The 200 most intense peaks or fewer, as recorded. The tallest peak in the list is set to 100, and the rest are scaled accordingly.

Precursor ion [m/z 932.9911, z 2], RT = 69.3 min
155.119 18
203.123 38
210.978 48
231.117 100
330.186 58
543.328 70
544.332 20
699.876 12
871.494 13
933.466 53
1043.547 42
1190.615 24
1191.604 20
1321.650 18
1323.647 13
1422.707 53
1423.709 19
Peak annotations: 543.328 [y4], 871.494 [y7], 1043.547 [y9], 1190.615 [y10], 1321.650 [y11], 1422.707 [y12], 231.117 [b2], 330.186 [b3], 203.123 [a2], 544.332 [y4 iso1], 1423.709 [y12 iso1]
Peptide matches:
#1 VMVITMFGDEAKPWLK	0.99
Modified residues: none
Elemental formula: C87H137N19O22S2
Precursor mass error: +2.7 ppm
Protein: Purine nucleoside permease (BruAb1_1536, Q57BX0)
Location: 35-50
Organism: Brucella abortus
Order not fixed by the main ion series: V1-M2, G8-D9, E10-K12, P13-K16

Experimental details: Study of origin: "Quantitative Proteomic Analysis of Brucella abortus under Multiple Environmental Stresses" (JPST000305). The biological source of the sample is Brucella abortus. Enzyme used for proteolysis: trypsin. Instrument used: Q Exactive.